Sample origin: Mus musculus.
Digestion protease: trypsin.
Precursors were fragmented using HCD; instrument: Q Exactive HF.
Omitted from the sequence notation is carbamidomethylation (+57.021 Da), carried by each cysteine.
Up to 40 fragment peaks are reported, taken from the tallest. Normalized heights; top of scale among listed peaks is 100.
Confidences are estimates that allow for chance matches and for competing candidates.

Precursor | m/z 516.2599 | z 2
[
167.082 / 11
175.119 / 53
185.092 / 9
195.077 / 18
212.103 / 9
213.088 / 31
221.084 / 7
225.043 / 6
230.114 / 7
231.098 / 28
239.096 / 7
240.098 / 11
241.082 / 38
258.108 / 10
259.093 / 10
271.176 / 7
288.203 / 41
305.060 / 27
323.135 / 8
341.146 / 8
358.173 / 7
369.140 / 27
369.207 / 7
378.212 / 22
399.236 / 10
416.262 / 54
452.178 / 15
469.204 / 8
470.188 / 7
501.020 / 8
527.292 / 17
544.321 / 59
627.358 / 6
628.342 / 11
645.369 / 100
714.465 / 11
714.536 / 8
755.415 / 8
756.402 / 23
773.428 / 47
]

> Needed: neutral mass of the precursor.
Mass (neutral) 1030.505 Da, computed as (m/z − 1.00728) × 2.

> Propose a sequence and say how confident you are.
EEQTQQIR - 99%

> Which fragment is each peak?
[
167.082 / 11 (unknown)
175.119 / 53 (y1)
185.092 / 9 (unknown)
195.077 / 18 (unknown)
212.103 / 9 (internal QT-H2O)
213.088 / 31 (unknown)
221.084 / 7 (unknown)
225.043 / 6 (unknown)
230.114 / 7 (internal QT)
231.098 / 28 (a2)
239.096 / 7 (unknown)
240.098 / 11 (internal EQ-H2O)
241.082 / 38 (b2-H2O)
258.108 / 10 (internal EQ)
259.093 / 10 (b2)
271.176 / 7 (y2-NH3)
288.203 / 41 (y2)
305.060 / 27 (unknown)
323.135 / 8 (unknown)
341.146 / 8 (unknown)
358.173 / 7 (internal QTQ)
369.140 / 27 (b3-H2O)
369.207 / 7 (unknown)
378.212 / 22 (y6-H2O(2+))
399.236 / 10 (y3-NH3)
416.262 / 54 (y3)
452.178 / 15 (unknown)
469.204 / 8 (unknown)
470.188 / 7 (b4-H2O)
501.020 / 8 (unknown)
527.292 / 17 (y4-NH3)
544.321 / 59 (y4)
627.358 / 6 (y5-H2O)
628.342 / 11 (y5-NH3)
645.369 / 100 (y5)
714.465 / 11 (unknown)
714.536 / 8 (unknown)
755.415 / 8 (y6-H2O)
756.402 / 23 (y6-NH3)
773.428 / 47 (y6)
]

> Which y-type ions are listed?
y1, y2, y3, y4, y5 and y6.